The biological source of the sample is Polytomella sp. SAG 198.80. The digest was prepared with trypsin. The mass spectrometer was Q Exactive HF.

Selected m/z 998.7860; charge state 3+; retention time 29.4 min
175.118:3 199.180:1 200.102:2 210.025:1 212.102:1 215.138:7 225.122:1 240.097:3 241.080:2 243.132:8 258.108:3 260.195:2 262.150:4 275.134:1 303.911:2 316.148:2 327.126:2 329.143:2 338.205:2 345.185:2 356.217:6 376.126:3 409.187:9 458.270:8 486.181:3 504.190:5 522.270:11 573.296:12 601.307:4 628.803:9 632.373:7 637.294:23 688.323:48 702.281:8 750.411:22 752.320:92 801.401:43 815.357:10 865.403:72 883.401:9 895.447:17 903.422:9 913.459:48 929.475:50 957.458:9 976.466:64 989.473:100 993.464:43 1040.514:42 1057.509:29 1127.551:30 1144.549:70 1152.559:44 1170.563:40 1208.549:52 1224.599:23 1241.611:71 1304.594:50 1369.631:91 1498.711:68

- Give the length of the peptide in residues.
  Peptide length = 25 residues.

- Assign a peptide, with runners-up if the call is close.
  ELLLSGHYQEAQEQC(cam)SQQIDDLM(ox)SR
Reliability: confident, 99%

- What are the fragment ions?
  {"175.12": "y1", "262.15": "y2", "409.19": "y3", "522.27": "y4", "637.29": "y5", "752.32": "y6", "865.40": "y7", "993.46": "y8", "1208.55": "y10", "243.13": "b2", "356.22": "b3", "750.41": "b7", "1170.56": "b10", "1241.61": "b11", "1498.71": "b13", "345.19": "y3-CH4SO", "458.27": "y4-CH4SO", "573.30": "y5-CH4SO", "688.32": "y6-CH4SO", "801.40": "y7-CH4SO", "1144.55": "y10-CH4SO", "225.12": "b2-H2O", "338.21": "b3-H2O", "1152.56": "b10-H2O", "215.14": "a2", "200.10": "internal AQ", "240.10": "internal QE-H2O", "258.11": "internal QE", "329.14": "internal QEA", "376.13": "internal QC(cam)S"}

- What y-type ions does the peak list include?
  y1, y2, y3, y4, y5, y6, y7, y8 and y10.

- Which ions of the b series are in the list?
  b2, b3, b7, b10, b11 and b13.

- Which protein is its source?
  Uncharacterized protein (PPAR00522_LOCUS5921, A0A7S0YCV1, Polytomella parva), residues 298 to 322.